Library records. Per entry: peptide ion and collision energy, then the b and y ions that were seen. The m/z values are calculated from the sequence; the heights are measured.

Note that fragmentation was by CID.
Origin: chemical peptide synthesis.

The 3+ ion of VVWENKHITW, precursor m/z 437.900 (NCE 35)
(199.1441) 0.070 (b_2)
(554.3009) 0.020 (b_9++)
(557.2775) 1.000 (y_8++)
(606.8116) 0.070 (y_9++)

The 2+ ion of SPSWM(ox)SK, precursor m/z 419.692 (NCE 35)
(147.1128) 0.010 (y_1)
(185.0921) 0.480 (b_2)
(234.1448) 0.050 (y_2)
(272.1241) 0.040 (b_3)
(327.6494) 0.290 (y_5++)
(376.1758) 1.000 (y_6++)
(381.1802) 0.130 (y_3)
(458.2034) 0.010 (b_4)
(567.2595) 0.230 (y_4)
(605.2388) 0.030 (b_5)
(654.2916) 0.900 (y_5)
(692.2708) 0.020 (b_6)
(751.3444) 0.050 (y_6)

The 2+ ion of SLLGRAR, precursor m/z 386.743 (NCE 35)
(175.1190) 0.585 (y_1)
(201.1234) 1.000 (b_2)
(230.1430) 0.122 (y_4++)
(246.1561) 0.244 (y_2)
(286.6850) 0.902 (y_5++)
(299.6872) 0.024 (b_6++)
(314.2074) 0.122 (b_3)
(343.2270) 0.342 (y_6++)
(402.2572) 0.024 (y_3)
(459.2786) 0.683 (y_4)
(527.3300) 0.342 (b_5)
(572.3627) 0.878 (y_5)
(598.3671) 0.439 (b_6)

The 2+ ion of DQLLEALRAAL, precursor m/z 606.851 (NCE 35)
(203.1390) 0.010 (y_2)
(244.0928) 0.040 (b_2)
(274.1761) 0.020 (y_3)
(357.1768) 0.040 (b_3)
(428.7662) 0.010 (y_8++)
(430.2773) 0.110 (y_4)
(470.2609) 0.140 (b_4)
(485.3082) 0.070 (y_9++)
(505.7851) 0.430 (b_9++)
(541.3036) 1.000 (b_10++)
(543.3613) 0.020 (y_5)
(599.3035) 0.020 (b_5)
(614.3984) 0.050 (y_6)
(670.3406) 0.040 (b_6)
(743.4410) 0.090 (y_7)
(783.4247) 0.090 (b_7)
(856.5251) 0.060 (y_8)
(939.5258) 0.120 (b_8)
(969.6091) 0.050 (y_9)
(1010.5629) 0.100 (b_9)
(1081.6000) 0.040 (b_10)

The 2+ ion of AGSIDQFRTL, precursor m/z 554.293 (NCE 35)
(216.0979) 0.069 (b_3)
(233.1496) 0.250 (y_2)
(329.1819) 0.097 (b_4)
(332.6925) 0.028 (y_5++)
(389.2507) 0.458 (y_3)
(390.2060) 0.111 (y_6++)
(438.2221) 0.042 (b_8++)
(444.2089) 0.264 (b_5)
(446.7480) 0.139 (y_7++)
(488.7460) 0.306 (b_9++)
(490.2640) 0.444 (y_8++)
(518.7747) 0.194 (y_9++)
(536.3191) 1.000 (y_4)
(572.2675) 0.097 (b_6)
(664.3777) 0.417 (y_5)
(719.3359) 0.139 (b_7)
(779.4046) 0.889 (y_6)
(875.4370) 0.556 (b_8)
(892.4887) 0.125 (y_7)
(976.4847) 0.056 (b_9)
(979.5208) 0.056 (y_8)

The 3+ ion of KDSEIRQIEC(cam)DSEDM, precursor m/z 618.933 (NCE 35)
(265.0853) 0.080 (y_2)
(429.2274) 0.010 (b_7++)
(481.1599) 0.010 (y_4)
(485.7694) 0.070 (b_8++)
(550.2908) 0.070 (b_9++)
(596.1868) 0.020 (y_5)
(630.3061) 0.040 (b_10++)
(687.8195) 0.080 (b_11++)
(731.3356) 0.080 (b_12++)
(756.2175) 0.030 (y_6)
(795.8569) 0.580 (b_13++)
(806.3349) 0.010 (y_13++)
(853.3703) 1.000 (b_14++)
(885.2601) 0.020 (y_7)

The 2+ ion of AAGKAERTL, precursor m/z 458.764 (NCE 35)
(132.1019) 0.020 (y_1)
(143.0815) 0.020 (b_2)
(200.1030) 0.020 (b_3)
(233.1496) 0.020 (y_2)
(328.1979) 0.090 (b_4)
(342.6930) 0.060 (b_7++)
(359.2163) 0.140 (y_6++)
(387.7271) 0.970 (y_7++)
(389.2507) 0.110 (y_3)
(393.2169) 0.580 (b_8++)
(399.2350) 0.150 (b_5)
(423.2456) 0.340 (y_8++)
(518.2933) 0.300 (y_4)
(528.2776) 0.040 (b_6)
(589.3304) 1.000 (y_5)
(684.3787) 0.030 (b_7)
(717.4254) 0.040 (y_6)
(774.4468) 0.150 (y_7)
(785.4265) 0.210 (b_8)

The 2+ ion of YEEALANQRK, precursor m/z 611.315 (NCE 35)
(293.1132) 0.610 (b_2)
(303.2139) 0.110 (y_2)
(308.6799) 0.020 (y_5++)
(365.2219) 0.070 (y_6++)
(400.7405) 0.190 (y_7++)
(422.1558) 0.320 (b_3)
(431.2725) 0.160 (y_3)
(465.2618) 1.000 (y_8++)
(493.1929) 0.390 (b_4)
(529.7831) 0.330 (y_9++)
(538.2620) 0.050 (b_9++)
(545.3154) 0.620 (y_4)
(616.3525) 0.510 (y_5)
(677.3141) 0.060 (b_6)
(729.4366) 0.750 (y_6)
(791.3570) 0.010 (b_7)
(800.4737) 0.590 (y_7)
(919.4156) 0.010 (b_8)
(929.5163) 0.500 (y_8)
(1058.5588) 0.040 (y_9)
(1075.5167) 0.100 (b_9)

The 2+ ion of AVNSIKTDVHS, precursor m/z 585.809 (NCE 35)
(171.1128) 0.010 (b_2)
(243.1088) 0.080 (y_2)
(285.1557) 0.030 (b_3)
(307.1870) 0.030 (b_6++)
(342.1772) 0.330 (y_3)
(372.1878) 0.060 (b_4)
(400.2191) 0.040 (y_7++)
(415.2243) 0.070 (b_8++)
(443.7351) 0.040 (y_8++)
(457.2041) 0.120 (y_4)
(464.7585) 0.040 (b_9++)
(485.2718) 0.120 (b_5)
(500.7565) 0.380 (y_9++)
(533.2880) 0.820 (b_10++)
(550.2908) 0.150 (y_10++)
(558.2518) 0.250 (y_5)
(613.3668) 0.040 (b_6)
(686.3468) 0.190 (y_6)
(714.4145) 0.080 (b_7)
(799.4308) 0.100 (y_7)
(829.4414) 1.000 (b_8)
(886.4629) 0.060 (y_8)
(928.5098) 0.400 (b_9)
(1000.5058) 0.100 (y_9)

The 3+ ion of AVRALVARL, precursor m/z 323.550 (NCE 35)
(132.1019) 0.122 (y_1)
(171.1128) 0.031 (b_2)
(180.1237) 0.010 (y_3++)
(229.6579) 0.184 (y_4++)
(256.1712) 0.255 (b_5++)
(288.2030) 0.020 (y_2)
(305.7054) 0.623 (b_6++)
(341.2239) 0.020 (b_7++)
(359.2401) 0.459 (y_3)
(398.2510) 0.020 (b_4)
(399.7690) 0.265 (y_7++)
(419.2745) 1.000 (b_8++)
(449.3033) 0.092 (y_8++)
(458.3085) 0.367 (y_4)
(511.3351) 0.184 (b_5)

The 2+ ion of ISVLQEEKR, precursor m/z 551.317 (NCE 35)
(175.1190) 0.100 (y_1)
(201.1234) 0.090 (b_2)
(300.1918) 0.110 (b_3)
(303.2139) 0.490 (y_2)
(345.1825) 0.030 (y_5++)
(401.7245) 0.190 (y_6++)
(413.2758) 0.040 (b_4)
(432.2565) 0.160 (y_3)
(451.2587) 1.000 (y_7++)
(494.7747) 0.970 (y_8++)
(541.3344) 0.080 (b_5)
(561.2991) 0.310 (y_4)
(670.3770) 0.030 (b_6)
(689.3577) 0.620 (y_5)
(799.4196) 0.130 (b_7)
(802.4418) 0.580 (y_6)
(901.5101) 0.180 (y_7)
(927.5146) 0.020 (b_8)
(988.5422) 0.070 (y_8)

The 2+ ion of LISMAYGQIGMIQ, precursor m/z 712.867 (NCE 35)
(227.1754) 0.054 (b_2)
(260.1605) 0.243 (y_2)
(314.2074) 0.027 (b_3)
(391.2010) 0.054 (y_3)
(445.2479) 0.054 (b_4)
(448.2224) 0.351 (y_4)
(516.2850) 0.189 (b_5)
(561.3065) 0.513 (y_5)
(679.3484) 0.676 (b_6)
(689.3651) 0.378 (y_6)
(736.3698) 0.081 (b_7)
(746.3865) 1.000 (y_7)
(864.4284) 0.351 (b_8)
(909.4499) 0.513 (y_8)
(977.5125) 0.540 (b_9)
(980.4870) 0.243 (y_9)
(1034.5339) 0.108 (b_10)
(1111.5275) 0.081 (y_10)
(1165.5745) 0.540 (b_11)
(1198.5594) 0.054 (y_11)
(1278.6584) 1.000 (b_12)

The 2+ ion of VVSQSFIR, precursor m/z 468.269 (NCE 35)
(175.1190) 0.030 (y_1)
(199.1441) 0.230 (b_2)
(286.1761) 0.020 (b_3)
(288.2030) 0.030 (y_2)
(369.2007) 0.100 (y_6++)
(414.2347) 0.020 (b_4)
(418.7349) 0.020 (y_7++)
(435.2714) 0.040 (y_3)
(501.2667) 0.020 (b_5)
(522.3035) 0.080 (y_4)
(648.3351) 0.010 (b_6)
(650.3621) 0.040 (y_5)
(737.3940) 1.000 (y_6)
(761.4192) 0.030 (b_7)
(836.4625) 0.020 (y_7)